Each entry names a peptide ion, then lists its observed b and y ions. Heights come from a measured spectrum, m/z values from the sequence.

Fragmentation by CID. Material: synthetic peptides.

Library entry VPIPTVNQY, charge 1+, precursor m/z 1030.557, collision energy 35
310.140 [10] (y2)
310.213 [10] (b3)
407.265 [23] (b4)
424.183 [34] (y3)
508.313 [51] (b5)
523.251 [63] (y4)
607.381 [101] (b6)
624.299 [15] (y5)
721.352 [999] (y6)
721.424 [999] (b7)
834.436 [74] (y7)
849.483 [176] (b8)
931.488 [56] (y8)

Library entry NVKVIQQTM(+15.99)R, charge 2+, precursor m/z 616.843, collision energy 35
175.119 [6] (y1)
214.119 [58] (b2)
277.687 [1] (b5^2+)
322.154 [20] (y2)
340.163 [4] (y5^2+)
342.214 [88] (b3)
405.745 [6] (b7^2+)
423.202 [179] (y3)
441.282 [350] (b4)
446.239 [7] (y7^2+)
456.269 [6] (b8^2+)
510.287 [999] (y8^2+)
529.787 [7] (b9^2+)
551.261 [148] (y4)
554.366 [151] (b5)
559.821 [117] (y9^2+)
679.319 [336] (y5)
682.425 [50] (b6)
792.403 [805] (y6)
810.483 [34] (b7)
891.472 [627] (y7)
911.531 [20] (b8)
1019.567 [200] (y8)
1058.566 [25] (b9)

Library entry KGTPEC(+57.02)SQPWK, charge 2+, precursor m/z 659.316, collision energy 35
186.124 [19] (b2)
257.137 [18] (b5^2+)
287.171 [158] (b3)
323.171 [7] (y5^2+)
333.192 [121] (y2)
337.152 [6] (b6^2+)
380.668 [13] (b7^2+)
384.224 [15] (b4)
403.187 [3] (y6^2+)
430.245 [762] (y3)
444.698 [19] (b8^2+)
493.224 [59] (b9^2+)
513.267 [88] (b5)
516.234 [263] (y8^2+)
558.303 [114] (y4)
566.758 [157] (y9^2+)
586.264 [272] (b10^2+)
595.269 [62] (y10^2+)
645.336 [117] (y5)
673.297 [42] (b6)
760.329 [77] (b7)
805.366 [215] (y6)
888.388 [939] (b8)
934.409 [79] (y7)
985.441 [53] (b9)
1031.462 [999] (y8)
1132.509 [113] (y9)
1171.520 [342] (b10)
1189.531 [724] (y10)

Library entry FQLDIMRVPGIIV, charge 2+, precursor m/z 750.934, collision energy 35
231.170 [58] (y2)
276.134 [49] (b2)
344.254 [12] (y3)
389.218 [30] (b3)
401.276 [18] (y4)
498.329 [509] (y5)
499.315 [113] (y9^2+)
502.273 [26] (b8^2+)
504.245 [43] (b4)
550.800 [26] (b9^2+)
556.828 [20] (y10^2+)
579.310 [44] (b10^2+)
597.397 [98] (y6)
613.370 [21] (y11^2+)
617.329 [82] (b5)
635.852 [709] (b11^2+)
677.400 [51] (y12^2+)
692.394 [999] (b12^2+)
753.498 [3] (y7)
884.539 [146] (y8)
904.471 [90] (b7)
997.623 [51] (y9)
1003.539 [870] (b8)
1100.592 [18] (b9)
1112.650 [74] (y10)
1157.614 [39] (b10)
1225.734 [124] (y11)
1270.698 [340] (b11)
1353.792 [2] (y12)
1383.782 [6] (b12)

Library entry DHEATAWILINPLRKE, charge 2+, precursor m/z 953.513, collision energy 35
276.155 [21] (y2)
382.136 [190] (b3)
432.257 [71] (y3)
453.173 [134] (b4)
519.256 [143] (b9^2+)
545.341 [35] (y4)
548.348 [24] (y9^2+)
554.221 [117] (b5)
625.258 [243] (b6)
641.388 [70] (y10^2+)
642.393 [664] (y5)
681.346 [51] (b12^2+)
727.430 [84] (y12^2+)
756.436 [999] (y6)
762.948 [160] (y13^2+)
811.337 [508] (b7)
815.939 [317] (b14^2+)
827.470 [108] (y14^2+)
869.520 [530] (y7)
895.999 [383] (y15^2+)
924.421 [760] (b8)

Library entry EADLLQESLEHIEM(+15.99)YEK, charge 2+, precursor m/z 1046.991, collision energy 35
316.114 [45] (b3)
429.198 [80] (b4)
439.219 [173] (y3)
542.282 [135] (b5)
586.254 [273] (y4)
604.287 [6] (y9^2+)
633.304 [69] (b11^2+)
647.803 [12] (y10^2+)
670.341 [100] (b6)
689.846 [6] (b12^2+)
712.324 [28] (y11^2+)
715.297 [429] (y5)
754.367 [35] (b13^2+)
776.353 [140] (y12^2+)
799.383 [145] (b7)
828.381 [440] (y6)
832.895 [356] (y13^2+)
886.415 [89] (b8)
889.438 [999] (y14^2+)
909.417 [30] (b15^2+)
965.440 [872] (y7)
973.938 [63] (b16^2+)
982.469 [265] (y16^2+)
999.499 [88] (b9)
1094.482 [517] (y8)
1128.542 [126] (b10)
1207.566 [278] (y9)
1265.601 [295] (b11)
1294.598 [810] (y10)
1378.685 [434] (b12)
1423.641 [554] (y11)
1507.728 [342] (b13)
1551.700 [333] (y12)
1654.763 [138] (b14)
1664.784 [115] (y13)
1777.868 [3] (y14)
1817.826 [83] (b15)
1892.895 [4] (y15)
1946.869 [114] (b16)
1963.932 [3] (y16)

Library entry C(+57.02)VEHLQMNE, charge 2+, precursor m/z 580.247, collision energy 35
260.106 [52] (b2)
262.103 [386] (y2)
320.150 [17] (b5^2+)
384.179 [54] (b6^2+)
386.176 [29] (y6^2+)
389.149 [48] (b3)
393.144 [451] (y3)
449.699 [149] (b7^2+)
500.232 [72] (y8^2+)
506.721 [851] (b8^2+)
521.202 [113] (y4)
526.208 [165] (b4)
634.286 [35] (y5)
639.292 [199] (b5)
767.350 [999] (b6)
771.345 [69] (y6)
898.391 [920] (b7)
900.388 [145] (y7)
999.456 [6] (y8)
1012.434 [315] (b8)

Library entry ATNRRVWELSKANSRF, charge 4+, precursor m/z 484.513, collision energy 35
166.086 [20] (y1)
173.092 [4] (b2)
200.451 [2] (b5^3+)
205.113 [1] (y3^2+)
222.122 [1] (b4^2+)
233.473 [1] (b6^3+)
241.470 [2] (y6^3+)
262.135 [10] (y4^2+)
270.480 [3] (y7^3+)
287.135 [1] (b3)
297.653 [17] (y5^2+)
300.172 [26] (b5^2+)
322.187 [9] (y2)
338.514 [8] (b8^3+)
349.706 [6] (b6^2+)
351.189 [1] (y9^3+)
361.701 [27] (y6^2+)
376.209 [21] (b9^3+)
405.217 [23] (y7^2+)
405.219 [23] (b10^3+)
409.219 [98] (y3)
413.216 [7] (y10^3+)
442.746 [21] (b7^2+)
443.236 [205] (b4)
446.238 [13] (y11^3+)
447.918 [999] (b11^3+)
461.759 [46] (y8^2+)
471.597 [197] (b12^3+)
498.272 [12] (y12^3+)
507.267 [253] (b8^2+)
509.611 [14] (b13^3+)
523.262 [252] (y4)
526.280 [21] (y9^2+)
538.622 [6] (b14^3+)
550.306 [24] (y13^3+)
563.809 [134] (b9^2+)
588.320 [12] (y14^3+)
590.655 [45] (b15^3+)
594.299 [292] (y5)
599.337 [27] (b5)
607.325 [205] (b10^2+)
619.320 [17] (y10^2+)
622.003 [2] (y15^3+)
668.854 [26] (y11^2+)
671.373 [210] (b11^2+)
698.406 [22] (b6)
706.891 [17] (b12^2+)
722.394 [14] (y6)
807.429 [2] (b14^2+)
809.426 [8] (y7)
881.977 [1] (y14^2+)
884.485 [1] (b7)
885.480 [1] (b15^2+)
922.510 [2] (y8)
1013.528 [1] (b8)
1051.553 [1] (y9)
1126.612 [1] (b9)

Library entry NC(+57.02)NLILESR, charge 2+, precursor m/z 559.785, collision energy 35
175.119 [265] (y1)
262.151 [367] (y2)
275.081 [393] (b2)
309.184 [6] (y5^2+)
389.124 [115] (b3)
391.194 [535] (y3)
422.748 [60] (y7^2+)
502.208 [839] (b4)
502.763 [839] (y8^2+)
504.278 [999] (y4)
615.292 [317] (b5)
617.362 [712] (y5)
728.376 [242] (b6)
730.446 [457] (y6)
844.489 [697] (y7)
857.419 [260] (b7)
944.451 [197] (b8)
1004.519 [8] (y8)

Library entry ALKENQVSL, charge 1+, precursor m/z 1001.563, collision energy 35
313.223 [11] (b3)
442.266 [76] (b4)
446.261 [8] (y4)
556.309 [116] (b5)
560.304 [25] (y5)
684.367 [225] (b6)
689.346 [25] (y6)
783.436 [999] (b7)
817.441 [337] (y7)
870.468 [392] (b8)
930.525 [20] (y8)

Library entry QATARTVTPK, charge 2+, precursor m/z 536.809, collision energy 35
200.103 [83] (b2)
244.166 [23] (y2)
273.168 [5] (y5^2+)
301.151 [3] (b3)
315.172 [10] (b6^2+)
345.213 [80] (y3)
351.219 [14] (y6^2+)
364.706 [4] (b7^2+)
372.188 [9] (b4)
415.230 [18] (b8^2+)
437.261 [21] (y8^2+)
444.282 [16] (y4)
528.289 [999] (b5)
545.329 [6] (y5)
629.337 [5] (b6)
701.430 [11] (y6)
728.405 [37] (b7)
772.468 [8] (y7)
829.453 [13] (b8)
873.515 [640] (y8)
926.505 [24] (b9)
944.552 [12] (y9)

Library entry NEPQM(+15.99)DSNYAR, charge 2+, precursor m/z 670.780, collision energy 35
244.093 [15] (b2)
246.156 [7] (y2)
305.651 [1] (y5^2+)
341.146 [2] (b3)
409.219 [9] (y3)
436.682 [1] (y7^2+)
469.204 [3] (b4)
500.711 [3] (y8^2+)
523.262 [7] (y4)
549.238 [999] (y9^2+)
610.294 [23] (y5)
613.759 [16] (y10^2+)
616.240 [10] (b5)
725.321 [15] (y6)
731.266 [7] (b6)
818.299 [2] (b7)
872.357 [15] (y7)
932.341 [4] (b8)
1000.415 [5] (y8)
1095.405 [5] (b9)
1097.468 [108] (y9)
1166.442 [5] (b10)